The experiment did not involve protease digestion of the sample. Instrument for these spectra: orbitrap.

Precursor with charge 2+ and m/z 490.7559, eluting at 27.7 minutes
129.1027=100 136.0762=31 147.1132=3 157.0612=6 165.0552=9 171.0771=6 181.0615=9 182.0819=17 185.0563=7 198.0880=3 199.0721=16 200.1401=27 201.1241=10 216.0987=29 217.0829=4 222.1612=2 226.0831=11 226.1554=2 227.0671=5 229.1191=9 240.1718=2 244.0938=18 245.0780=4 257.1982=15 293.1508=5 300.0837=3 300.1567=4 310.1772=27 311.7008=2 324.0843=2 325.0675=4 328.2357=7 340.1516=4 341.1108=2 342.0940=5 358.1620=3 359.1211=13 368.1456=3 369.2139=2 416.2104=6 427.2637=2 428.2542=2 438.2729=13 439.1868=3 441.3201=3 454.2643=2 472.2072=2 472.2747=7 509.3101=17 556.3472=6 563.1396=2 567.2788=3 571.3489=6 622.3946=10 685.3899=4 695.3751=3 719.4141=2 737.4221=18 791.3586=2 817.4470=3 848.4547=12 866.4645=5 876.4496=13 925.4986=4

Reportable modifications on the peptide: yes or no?
No reportable modification.

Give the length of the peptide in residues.
Residues: 8.

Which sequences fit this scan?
{"NEDLAKKY": "99%"}

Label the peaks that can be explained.
182.0819  y1 +Y
310.1772  y2 +K
438.2729  y3 +K
509.3101  y4 +A
622.3946  y5 +L
311.7008  y5++
737.4221  y6 +D
369.2139  y6++
866.4645  y7 +E
244.0938  b2 +NE
359.1211  b3 +D
472.2072  b4 +L
293.1508  y2-NH3
719.4141  y6-H2O
848.4547  y7-H2O
226.0831  b2-H2O
227.0671  b2-NH3
341.1108  b3-H2O
342.0940  b3-NH3
216.0987  a2
200.1401  int. AK
201.1241  int. DL-CO
217.0829  int. ED-CO
229.1191  int. DL
245.0780  int. ED
257.1982  int. KK
300.1567  int. DLA
328.2357  int. AKK
340.1516  int. EDL-H2O
358.1620  int. EDL
428.2542  int. DLAK
441.3201  int. LAKK
136.0762  immonium Y